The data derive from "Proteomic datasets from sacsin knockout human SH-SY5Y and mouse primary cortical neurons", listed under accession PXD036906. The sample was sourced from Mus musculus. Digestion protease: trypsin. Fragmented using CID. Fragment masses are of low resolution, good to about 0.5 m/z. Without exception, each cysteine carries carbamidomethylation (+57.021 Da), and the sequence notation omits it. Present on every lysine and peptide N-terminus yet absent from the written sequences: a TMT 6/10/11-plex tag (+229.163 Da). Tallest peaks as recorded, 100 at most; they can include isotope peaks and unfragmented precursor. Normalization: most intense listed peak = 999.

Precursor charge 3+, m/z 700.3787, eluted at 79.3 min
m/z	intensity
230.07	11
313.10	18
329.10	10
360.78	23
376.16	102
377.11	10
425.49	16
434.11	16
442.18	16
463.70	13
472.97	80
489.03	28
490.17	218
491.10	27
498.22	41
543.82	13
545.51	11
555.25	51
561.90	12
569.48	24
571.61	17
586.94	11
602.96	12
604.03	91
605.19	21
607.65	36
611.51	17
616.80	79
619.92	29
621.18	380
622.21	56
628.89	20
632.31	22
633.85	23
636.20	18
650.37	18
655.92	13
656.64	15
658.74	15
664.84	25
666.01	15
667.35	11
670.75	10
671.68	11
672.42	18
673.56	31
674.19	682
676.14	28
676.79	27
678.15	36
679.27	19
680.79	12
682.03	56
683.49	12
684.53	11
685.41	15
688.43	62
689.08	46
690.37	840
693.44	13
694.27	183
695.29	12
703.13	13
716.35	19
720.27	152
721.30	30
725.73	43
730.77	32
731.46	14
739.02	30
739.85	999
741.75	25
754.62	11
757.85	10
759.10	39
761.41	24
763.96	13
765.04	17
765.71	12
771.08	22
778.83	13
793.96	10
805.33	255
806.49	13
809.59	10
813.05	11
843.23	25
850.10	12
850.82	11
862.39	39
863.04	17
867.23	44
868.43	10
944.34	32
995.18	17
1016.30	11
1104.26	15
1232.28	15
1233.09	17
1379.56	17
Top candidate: VILCQTCQFVMNK - firm
Mods: only the fixed ones
Calculated monoisotopic mass: 2098.1143 Da
Mass error: -0.0 ppm
Cleavages seen: 9 of 12
Protein: Prosaposin (Psap, Q61207)
Organism: Mus musculus
Neutral mass: 2098.114 Da
Order taken from the database: V1-L3, C4-Q5
Fragment ions: 360.78 y4++ | 376.16 y1 | 377.11 y1 13C | 490.17 y2 | 491.10 y2 13C | 498.22 y6++ | 555.25 b3 | 607.65 b8-H2O++ | 616.80 b8++ | 621.18 y3 | 622.21 y3 13C | 690.37 b9++ | 694.27 prec-H2O+++ | 720.27 y4 | 721.30 y4 13C | 730.77 b10-H2O++ | 739.85 b10++ | 805.33 b11++ | 843.23 b5 | 862.39 b12++ | 867.23 y5 | 944.34 b6